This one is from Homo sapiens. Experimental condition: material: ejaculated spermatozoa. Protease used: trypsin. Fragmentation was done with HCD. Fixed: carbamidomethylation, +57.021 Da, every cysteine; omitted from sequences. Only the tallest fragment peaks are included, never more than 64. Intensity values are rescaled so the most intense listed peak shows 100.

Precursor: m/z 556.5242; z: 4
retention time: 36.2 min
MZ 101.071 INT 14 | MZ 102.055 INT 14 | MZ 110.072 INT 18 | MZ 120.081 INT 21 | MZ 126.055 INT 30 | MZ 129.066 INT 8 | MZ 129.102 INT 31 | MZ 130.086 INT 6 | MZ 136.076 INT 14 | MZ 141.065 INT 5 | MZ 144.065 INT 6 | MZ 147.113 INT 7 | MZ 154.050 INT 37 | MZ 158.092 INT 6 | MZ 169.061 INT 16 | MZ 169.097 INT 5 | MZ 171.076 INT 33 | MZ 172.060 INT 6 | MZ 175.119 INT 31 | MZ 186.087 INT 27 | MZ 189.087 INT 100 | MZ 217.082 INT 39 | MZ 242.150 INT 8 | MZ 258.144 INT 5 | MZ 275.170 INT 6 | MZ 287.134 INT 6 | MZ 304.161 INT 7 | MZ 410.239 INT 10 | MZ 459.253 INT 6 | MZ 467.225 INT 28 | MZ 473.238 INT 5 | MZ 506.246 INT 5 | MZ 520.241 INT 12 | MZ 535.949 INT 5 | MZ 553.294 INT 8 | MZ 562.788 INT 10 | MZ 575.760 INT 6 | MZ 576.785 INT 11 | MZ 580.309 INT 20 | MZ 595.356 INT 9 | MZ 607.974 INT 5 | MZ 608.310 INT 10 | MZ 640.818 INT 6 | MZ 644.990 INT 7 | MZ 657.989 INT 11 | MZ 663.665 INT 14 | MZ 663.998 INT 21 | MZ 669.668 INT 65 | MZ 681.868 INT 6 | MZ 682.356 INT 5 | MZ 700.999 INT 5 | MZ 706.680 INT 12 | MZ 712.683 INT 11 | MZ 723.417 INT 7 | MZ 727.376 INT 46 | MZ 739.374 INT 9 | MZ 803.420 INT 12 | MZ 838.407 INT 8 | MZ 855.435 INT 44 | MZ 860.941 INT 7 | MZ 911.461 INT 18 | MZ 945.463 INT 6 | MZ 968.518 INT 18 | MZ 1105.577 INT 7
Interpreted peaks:
  175.119 y1 +R
  304.161 y2 +E
  467.225 y3 +Y
  580.309 y4 +L
  727.376 y5 +F
  855.435 y6 +Q
  968.518 y7 +I
  1105.577 y8 +H
  553.294 y8(2+)
  739.374 y11(2+) +DKE
  803.420 y12(2+) +K
  535.949 y12(3+)
  860.941 y13(2+) +D
  911.461 y14(2+) +T
  607.974 y14(3+)
  669.668 y16(3+) +GQ
  712.683 y17(3+) +E
  217.082 b2 +SE
  158.092 y1-17
  287.134 y2-17
  838.407 y6-17
  189.087 a2
  186.087 internal GQ
  242.150 internal IQ
  258.144 internal KE
  473.238 internal QTDK
  101.071 Imm-Q
  102.055 Imm-E
  110.072 Imm-H
  120.081 Imm-F
  136.076 Imm-Y
  608.310 y14(3+) 13C
Best candidate: SEGQTDKDKEHIQFLYER, probability 0.99
Calculated mass: 2222.0604 Da
Mass error: +3.3 ppm
Source protein: Maestro heat-like repeat-containing protein family member 2B (MROH2B, Q7Z745)
Position in protein: 847-864
Precursor neutral mass: 2222.068 Da
Order taken from the database: G3-Q4, D8-E10